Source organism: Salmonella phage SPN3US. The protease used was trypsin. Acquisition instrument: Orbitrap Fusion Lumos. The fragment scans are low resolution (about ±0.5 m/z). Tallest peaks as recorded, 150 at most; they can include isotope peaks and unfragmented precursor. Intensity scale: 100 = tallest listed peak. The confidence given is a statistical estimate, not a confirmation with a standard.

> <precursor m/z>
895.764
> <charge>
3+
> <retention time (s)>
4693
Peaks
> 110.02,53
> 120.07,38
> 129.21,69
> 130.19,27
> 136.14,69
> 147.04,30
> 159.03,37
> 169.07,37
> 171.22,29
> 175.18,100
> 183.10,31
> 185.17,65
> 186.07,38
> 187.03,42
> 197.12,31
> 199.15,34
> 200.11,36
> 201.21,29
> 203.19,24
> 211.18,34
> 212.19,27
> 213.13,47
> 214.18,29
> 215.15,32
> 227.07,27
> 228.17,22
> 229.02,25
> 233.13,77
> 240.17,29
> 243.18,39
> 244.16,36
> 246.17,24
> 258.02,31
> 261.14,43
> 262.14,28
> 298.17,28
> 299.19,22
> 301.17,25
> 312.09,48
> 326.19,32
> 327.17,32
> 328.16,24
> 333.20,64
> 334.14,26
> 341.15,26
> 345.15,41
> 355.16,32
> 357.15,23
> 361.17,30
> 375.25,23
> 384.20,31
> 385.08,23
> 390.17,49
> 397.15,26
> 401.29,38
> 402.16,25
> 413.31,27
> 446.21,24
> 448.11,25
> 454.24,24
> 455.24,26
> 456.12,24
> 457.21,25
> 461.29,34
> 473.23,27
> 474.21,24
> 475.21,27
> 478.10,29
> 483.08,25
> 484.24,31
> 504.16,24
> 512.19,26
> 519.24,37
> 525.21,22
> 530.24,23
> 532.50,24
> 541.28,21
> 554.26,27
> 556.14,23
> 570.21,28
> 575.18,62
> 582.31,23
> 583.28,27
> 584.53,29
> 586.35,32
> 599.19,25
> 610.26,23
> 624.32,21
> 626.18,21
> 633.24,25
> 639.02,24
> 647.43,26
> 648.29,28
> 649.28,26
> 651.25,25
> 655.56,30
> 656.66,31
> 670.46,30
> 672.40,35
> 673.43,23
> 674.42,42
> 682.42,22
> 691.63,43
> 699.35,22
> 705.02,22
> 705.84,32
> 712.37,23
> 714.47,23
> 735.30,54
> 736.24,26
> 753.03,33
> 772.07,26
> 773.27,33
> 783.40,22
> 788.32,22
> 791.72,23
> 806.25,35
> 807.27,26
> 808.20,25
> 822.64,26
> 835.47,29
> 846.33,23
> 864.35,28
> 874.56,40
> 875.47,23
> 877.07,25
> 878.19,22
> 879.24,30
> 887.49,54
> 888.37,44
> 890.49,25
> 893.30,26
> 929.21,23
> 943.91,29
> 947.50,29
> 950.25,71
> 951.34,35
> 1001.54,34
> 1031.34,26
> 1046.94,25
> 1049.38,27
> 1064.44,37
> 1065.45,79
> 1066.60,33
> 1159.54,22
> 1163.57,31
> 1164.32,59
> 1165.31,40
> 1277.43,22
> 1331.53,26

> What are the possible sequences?
IEKDWYTLM[Oxidation]NVIVNGSASEADSAR 99%

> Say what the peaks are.
136.14 [immonium Y], 159.03 [immonium W], 175.18 [y1], 215.15 [a2], 243.18 [b2], 246.17 [y2], 333.20 [y3], 448.11 [y4], 519.24 [y5], 582.31 [y12(2+)], 639.02 [y13(2+)], 648.29 [y6], 672.40 [b5], 735.30 [y7], 736.24 [y7 M+1], 788.32 [y8-18], 806.25 [y8], 835.47 [b6], 893.30 [y9], 1064.44 [y11], 1163.57 [y12]

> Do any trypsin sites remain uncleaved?
1, C-terminal to K3.

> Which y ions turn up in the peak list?
y1, y2, y3, y4, y5, y6, y7, y8, y9, y11, y12 and y13.